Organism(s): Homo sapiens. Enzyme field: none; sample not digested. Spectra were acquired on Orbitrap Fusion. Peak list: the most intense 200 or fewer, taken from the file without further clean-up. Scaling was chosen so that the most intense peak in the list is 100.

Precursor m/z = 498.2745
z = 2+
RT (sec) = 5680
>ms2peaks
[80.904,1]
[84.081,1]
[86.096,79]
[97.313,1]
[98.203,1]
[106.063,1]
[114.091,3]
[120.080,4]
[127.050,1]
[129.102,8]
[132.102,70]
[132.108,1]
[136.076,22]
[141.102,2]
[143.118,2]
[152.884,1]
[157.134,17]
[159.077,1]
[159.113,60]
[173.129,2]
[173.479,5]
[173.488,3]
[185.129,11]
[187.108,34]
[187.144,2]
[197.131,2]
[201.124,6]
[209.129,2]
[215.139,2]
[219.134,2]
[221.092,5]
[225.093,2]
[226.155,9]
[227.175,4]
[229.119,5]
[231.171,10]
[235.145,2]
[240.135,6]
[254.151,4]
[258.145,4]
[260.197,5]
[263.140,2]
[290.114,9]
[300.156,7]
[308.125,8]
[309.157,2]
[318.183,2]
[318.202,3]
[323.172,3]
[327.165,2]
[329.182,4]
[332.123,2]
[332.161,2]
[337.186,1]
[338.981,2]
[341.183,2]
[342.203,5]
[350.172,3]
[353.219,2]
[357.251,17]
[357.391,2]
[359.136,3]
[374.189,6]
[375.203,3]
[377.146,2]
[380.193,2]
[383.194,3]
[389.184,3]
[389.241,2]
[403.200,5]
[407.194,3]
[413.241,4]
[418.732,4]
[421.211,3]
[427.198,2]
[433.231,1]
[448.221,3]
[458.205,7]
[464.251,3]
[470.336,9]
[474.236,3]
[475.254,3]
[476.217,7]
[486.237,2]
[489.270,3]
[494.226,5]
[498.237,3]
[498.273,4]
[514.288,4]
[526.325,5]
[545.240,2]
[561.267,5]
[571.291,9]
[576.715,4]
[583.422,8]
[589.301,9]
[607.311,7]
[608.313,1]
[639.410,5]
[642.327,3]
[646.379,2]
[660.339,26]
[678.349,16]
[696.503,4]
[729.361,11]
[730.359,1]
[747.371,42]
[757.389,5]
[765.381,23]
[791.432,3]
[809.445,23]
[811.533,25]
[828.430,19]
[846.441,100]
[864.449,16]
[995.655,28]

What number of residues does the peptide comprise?
It has 10 residues.

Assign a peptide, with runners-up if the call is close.
SVYGSLASVL (confidence 99%)

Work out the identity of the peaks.
86.096 is imm(L/I); 114.091 is y1-H2O; 132.102 is y1; 136.076 is imm(Y); 159.077 is int AS; 159.113 is a2; 173.129 is int SL-CO; 187.108 is b2; 201.124 is int SL; 221.092 is int YG; 231.171 is y2; 235.145 is int VY-CO; 240.135 is int GSL-H2O; 258.145 is int GSL; 263.140 is int VY; 290.114 is int YGS-H2O; 308.125 is int YGS; 318.202 is y3; 329.182 is int GSLA; 332.161 is b3-H2O; 350.172 is b3; 389.184 is b4-H2O; 389.241 is y4; 407.194 is b4; 421.211 is int YGSL; 476.217 is b5-H2O; 489.270 is parent-H2O++; 494.226 is b5; 498.273 is parent++; 589.301 is b6-H2O; 607.311 is b6; 608.313 is b6 M+1; 646.379 is y7; 660.339 is b7-H2O; 678.349 is b7; 747.371 is b8-H2O; 765.381 is b8; 791.432 is y8-H2O; 809.445 is y8; 846.441 is b9-H2O; 864.449 is b9
Another precursor seems to contribute: ALDLLLPKL, charge 2, m/z 498.33; its peaks: 185.129 is b2; 260.197 is y2; 300.156 is b3; 357.251 is y3; 413.241 is b4; 470.336 is y4; 526.325 is b5; 583.422 is y5; 639.410 is b6; 696.503 is y6; 811.533 is y7